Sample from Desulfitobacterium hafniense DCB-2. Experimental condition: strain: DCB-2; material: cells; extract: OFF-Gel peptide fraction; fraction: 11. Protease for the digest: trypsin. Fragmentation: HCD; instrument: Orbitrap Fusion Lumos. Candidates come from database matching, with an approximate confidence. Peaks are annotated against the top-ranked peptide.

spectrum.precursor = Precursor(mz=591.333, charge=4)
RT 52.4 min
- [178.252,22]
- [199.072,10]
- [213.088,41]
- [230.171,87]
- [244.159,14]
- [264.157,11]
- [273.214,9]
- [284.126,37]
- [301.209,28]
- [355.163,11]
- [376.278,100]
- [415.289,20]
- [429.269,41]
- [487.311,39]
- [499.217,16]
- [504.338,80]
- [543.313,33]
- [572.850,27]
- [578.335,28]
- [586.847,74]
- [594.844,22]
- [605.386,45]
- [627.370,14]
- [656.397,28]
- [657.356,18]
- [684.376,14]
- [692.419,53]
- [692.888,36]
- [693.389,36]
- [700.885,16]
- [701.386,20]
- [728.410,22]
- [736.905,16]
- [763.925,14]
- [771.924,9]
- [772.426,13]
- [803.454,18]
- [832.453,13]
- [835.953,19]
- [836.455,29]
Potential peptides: no confident match
Measured neutral mass: 2361.303 Da